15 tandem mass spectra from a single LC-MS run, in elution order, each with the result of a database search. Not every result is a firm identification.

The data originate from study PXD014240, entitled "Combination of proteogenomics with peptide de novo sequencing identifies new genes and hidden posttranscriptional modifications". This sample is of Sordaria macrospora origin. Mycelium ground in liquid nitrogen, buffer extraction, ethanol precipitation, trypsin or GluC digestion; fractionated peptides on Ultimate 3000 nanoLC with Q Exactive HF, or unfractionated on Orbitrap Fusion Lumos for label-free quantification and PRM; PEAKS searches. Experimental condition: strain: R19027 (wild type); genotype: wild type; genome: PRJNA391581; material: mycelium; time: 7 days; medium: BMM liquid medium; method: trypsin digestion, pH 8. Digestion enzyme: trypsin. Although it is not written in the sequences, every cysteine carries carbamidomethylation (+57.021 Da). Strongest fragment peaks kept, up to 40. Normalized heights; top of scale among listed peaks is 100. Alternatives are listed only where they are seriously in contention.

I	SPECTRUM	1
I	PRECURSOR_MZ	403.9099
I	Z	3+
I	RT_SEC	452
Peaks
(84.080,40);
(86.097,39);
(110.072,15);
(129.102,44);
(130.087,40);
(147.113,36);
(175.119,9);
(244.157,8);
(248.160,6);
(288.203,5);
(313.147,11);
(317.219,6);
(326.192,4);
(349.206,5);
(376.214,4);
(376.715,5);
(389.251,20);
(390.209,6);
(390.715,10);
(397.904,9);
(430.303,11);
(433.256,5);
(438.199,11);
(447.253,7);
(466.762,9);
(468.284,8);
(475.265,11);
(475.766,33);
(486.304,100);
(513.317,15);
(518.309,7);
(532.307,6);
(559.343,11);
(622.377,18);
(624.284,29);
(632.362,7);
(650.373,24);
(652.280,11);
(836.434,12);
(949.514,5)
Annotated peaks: no assignments
Best hit: no confident match
A peptide near this m/z would explain some peaks: RKLDHELGIK (3+), giving y1 147.11, y3 317.22, y4 430.30, b4 513.32, y5 559.34, b5 650.37

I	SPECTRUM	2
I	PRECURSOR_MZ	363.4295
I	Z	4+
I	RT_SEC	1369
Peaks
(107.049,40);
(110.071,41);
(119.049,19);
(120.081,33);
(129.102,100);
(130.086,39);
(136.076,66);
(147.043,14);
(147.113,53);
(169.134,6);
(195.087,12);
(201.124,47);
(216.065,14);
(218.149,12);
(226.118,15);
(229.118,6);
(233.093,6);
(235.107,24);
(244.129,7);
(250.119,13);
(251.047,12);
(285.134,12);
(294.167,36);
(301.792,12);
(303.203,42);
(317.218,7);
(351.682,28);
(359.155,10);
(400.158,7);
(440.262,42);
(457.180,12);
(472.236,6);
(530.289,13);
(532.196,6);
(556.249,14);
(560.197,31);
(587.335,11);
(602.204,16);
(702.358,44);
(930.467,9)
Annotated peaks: no assignments
Best hit: no reliable match

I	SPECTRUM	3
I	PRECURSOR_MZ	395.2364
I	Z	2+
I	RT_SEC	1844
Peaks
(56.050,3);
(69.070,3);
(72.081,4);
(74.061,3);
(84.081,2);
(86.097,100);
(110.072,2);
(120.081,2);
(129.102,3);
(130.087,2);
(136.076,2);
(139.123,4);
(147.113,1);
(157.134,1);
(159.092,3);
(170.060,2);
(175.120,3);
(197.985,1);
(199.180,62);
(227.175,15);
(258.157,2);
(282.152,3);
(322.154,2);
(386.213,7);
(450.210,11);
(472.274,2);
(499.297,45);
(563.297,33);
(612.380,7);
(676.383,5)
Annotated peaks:
86.10: Imm-L/I
175.12: y1
199.18: a2
227.18: b2
258.16: y2-CH4SO
282.15: y5++
322.15: y2
499.30: y5-CH4SO
563.30: y5
612.38: y6-CH4SO
676.38: y6
Best hit: LIALGM[Oxidation]R
Estimated confidence: 0.35

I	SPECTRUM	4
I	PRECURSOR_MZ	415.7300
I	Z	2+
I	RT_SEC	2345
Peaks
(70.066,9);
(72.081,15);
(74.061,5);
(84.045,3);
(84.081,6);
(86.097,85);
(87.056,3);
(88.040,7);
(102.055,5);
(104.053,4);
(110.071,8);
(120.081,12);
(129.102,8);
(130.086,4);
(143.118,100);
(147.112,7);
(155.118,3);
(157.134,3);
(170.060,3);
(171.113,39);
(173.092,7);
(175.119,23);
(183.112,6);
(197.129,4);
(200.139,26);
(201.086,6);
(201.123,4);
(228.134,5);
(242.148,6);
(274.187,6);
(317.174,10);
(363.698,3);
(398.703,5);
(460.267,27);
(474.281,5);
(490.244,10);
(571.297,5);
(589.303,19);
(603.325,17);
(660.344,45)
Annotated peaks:
72.08: Imm-V
84.05: Imm-E-H2O
86.10: Imm-L/I
102.06: Imm-E
143.12: a2
171.11: b2
173.09: int AE-CO
175.12: y1
201.09: int AE
242.15: b3
274.19: y2
460.27: y3
571.30: y4-H2O
589.30: y4
660.34: y5
Best hit: GLAEWVR
Estimated confidence: 0.80

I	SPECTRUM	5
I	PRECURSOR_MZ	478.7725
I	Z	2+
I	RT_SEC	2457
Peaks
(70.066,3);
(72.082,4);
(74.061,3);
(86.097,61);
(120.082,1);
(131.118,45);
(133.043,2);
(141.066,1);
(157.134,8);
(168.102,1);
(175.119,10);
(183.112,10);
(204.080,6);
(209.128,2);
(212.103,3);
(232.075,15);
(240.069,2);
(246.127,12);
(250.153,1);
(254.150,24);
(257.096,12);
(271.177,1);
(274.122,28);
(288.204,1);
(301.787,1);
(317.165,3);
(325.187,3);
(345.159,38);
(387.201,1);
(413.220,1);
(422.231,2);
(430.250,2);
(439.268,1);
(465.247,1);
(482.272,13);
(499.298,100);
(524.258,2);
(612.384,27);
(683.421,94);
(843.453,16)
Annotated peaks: no assignments
Best hit: no peptide assigned

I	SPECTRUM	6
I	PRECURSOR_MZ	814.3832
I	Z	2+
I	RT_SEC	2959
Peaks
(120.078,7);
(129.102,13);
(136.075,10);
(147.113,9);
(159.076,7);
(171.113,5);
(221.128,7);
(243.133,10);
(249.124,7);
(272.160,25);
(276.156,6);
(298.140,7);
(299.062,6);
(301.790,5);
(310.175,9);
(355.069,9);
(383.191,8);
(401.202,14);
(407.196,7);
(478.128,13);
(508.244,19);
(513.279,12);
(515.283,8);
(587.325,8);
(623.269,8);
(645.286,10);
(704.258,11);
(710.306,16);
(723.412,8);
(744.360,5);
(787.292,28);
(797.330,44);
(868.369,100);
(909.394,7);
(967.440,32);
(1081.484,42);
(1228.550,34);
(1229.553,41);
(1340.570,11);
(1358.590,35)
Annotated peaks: no assignments
Best hit: no peptide assigned
A peptide near this m/z would explain some peaks: TGIEFNVASSDTMEK (2+), giving y1 147.11, b2 159.08, b3 272.16, y2 276.16, b4 401.20, y3 407.20, y4 508.24, y5 623.27, y6 710.31, y7 797.33, y8 868.37, y9 967.44, y10 1081.48, y11 1228.55

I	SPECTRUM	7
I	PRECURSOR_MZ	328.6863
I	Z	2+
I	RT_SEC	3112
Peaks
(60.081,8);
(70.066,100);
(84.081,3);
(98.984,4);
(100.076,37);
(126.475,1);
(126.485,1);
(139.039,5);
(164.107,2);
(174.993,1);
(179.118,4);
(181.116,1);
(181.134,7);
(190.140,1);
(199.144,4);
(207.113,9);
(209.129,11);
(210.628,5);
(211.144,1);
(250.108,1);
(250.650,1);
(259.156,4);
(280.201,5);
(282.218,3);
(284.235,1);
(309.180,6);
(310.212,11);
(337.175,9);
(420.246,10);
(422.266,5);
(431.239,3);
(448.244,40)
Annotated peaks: no assignments
Best hit: unidentified

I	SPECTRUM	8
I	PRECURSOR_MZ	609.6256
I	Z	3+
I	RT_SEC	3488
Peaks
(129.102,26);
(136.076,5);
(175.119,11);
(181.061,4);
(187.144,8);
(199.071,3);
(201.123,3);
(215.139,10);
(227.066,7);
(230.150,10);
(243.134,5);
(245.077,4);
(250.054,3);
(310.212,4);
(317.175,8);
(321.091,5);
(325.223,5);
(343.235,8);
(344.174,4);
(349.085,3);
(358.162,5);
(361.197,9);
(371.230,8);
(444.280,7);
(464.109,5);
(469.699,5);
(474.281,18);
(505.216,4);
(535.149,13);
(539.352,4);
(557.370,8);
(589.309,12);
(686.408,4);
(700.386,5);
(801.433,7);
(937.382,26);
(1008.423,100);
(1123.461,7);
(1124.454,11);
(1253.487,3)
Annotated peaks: no assignments
Best hit: unknown

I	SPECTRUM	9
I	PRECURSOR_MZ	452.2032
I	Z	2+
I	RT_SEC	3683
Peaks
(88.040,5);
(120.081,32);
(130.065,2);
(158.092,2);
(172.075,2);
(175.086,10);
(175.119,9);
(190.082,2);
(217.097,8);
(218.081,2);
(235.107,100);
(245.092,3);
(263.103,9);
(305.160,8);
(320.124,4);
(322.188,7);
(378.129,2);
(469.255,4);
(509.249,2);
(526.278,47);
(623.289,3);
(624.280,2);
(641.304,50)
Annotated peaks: no assignments
Best hit: no reliable match

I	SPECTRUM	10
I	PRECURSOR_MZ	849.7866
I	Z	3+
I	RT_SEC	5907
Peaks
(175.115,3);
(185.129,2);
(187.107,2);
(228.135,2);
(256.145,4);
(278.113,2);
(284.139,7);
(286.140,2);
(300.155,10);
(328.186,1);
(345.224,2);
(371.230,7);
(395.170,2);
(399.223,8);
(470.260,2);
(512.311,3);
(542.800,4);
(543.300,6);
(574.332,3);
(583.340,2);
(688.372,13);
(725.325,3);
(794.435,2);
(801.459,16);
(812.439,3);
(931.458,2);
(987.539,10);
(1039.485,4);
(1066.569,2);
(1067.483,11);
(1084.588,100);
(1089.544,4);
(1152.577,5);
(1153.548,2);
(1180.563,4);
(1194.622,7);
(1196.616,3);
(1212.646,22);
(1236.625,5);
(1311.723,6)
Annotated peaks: no assignments
Best hit: none found

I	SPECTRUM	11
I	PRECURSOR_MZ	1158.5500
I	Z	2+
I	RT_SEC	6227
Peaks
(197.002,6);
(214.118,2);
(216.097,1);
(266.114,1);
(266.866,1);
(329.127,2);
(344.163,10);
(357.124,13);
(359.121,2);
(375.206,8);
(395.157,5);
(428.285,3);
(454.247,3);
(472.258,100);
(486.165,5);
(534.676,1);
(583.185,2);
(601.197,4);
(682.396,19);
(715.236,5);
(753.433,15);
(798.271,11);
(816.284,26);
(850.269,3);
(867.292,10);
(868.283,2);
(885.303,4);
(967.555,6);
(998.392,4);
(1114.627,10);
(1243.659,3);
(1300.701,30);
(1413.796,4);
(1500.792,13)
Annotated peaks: no assignments
Best hit: not identified

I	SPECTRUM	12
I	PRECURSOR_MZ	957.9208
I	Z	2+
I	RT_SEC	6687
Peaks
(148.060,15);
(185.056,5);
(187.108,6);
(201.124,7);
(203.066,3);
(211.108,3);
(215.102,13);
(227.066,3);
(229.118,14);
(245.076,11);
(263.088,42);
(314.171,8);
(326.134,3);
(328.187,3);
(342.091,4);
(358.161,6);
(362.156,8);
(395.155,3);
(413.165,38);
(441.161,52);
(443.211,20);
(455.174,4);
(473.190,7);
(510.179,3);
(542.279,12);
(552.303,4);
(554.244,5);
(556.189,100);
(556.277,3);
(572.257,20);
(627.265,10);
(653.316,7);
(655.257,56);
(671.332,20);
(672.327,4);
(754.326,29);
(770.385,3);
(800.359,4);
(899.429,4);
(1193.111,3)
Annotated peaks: no assignments
Best hit: unidentified

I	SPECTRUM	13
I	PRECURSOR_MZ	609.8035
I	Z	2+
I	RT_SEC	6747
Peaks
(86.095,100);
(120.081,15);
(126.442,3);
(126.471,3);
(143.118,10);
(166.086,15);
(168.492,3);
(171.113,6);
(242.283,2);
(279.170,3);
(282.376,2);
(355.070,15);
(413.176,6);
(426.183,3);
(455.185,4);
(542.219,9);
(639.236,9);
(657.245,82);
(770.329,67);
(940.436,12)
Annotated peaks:
86.10: Imm-L/I
120.08: Imm-F
166.09: y1
279.17: y2
940.44: b9
Best hit: [Gln->pyro-Glu]-QDLKSNSPSLF
Estimated confidence: 0.45

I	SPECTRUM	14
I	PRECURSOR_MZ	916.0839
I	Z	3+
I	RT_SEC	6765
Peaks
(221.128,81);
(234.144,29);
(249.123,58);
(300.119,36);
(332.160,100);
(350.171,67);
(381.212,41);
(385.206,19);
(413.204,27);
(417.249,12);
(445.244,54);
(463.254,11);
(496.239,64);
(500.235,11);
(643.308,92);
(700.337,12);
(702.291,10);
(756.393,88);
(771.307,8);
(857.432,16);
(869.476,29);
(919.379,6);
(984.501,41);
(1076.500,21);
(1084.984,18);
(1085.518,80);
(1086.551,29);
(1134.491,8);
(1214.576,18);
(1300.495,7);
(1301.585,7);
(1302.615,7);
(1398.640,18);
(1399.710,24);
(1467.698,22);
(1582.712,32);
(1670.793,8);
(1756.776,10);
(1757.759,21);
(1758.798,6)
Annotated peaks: no assignments
Best hit: not identified

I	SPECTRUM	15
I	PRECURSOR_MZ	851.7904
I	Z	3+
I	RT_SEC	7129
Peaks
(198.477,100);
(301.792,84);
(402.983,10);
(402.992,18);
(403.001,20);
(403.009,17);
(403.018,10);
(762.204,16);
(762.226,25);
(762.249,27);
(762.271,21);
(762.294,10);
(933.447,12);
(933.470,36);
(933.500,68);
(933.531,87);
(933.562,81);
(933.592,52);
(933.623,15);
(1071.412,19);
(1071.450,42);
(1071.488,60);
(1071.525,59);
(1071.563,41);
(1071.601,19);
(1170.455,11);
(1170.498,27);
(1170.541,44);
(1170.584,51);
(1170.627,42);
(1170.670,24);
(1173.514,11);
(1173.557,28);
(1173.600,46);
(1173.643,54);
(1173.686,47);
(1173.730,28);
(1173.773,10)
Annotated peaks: no assignments
Best hit: not identified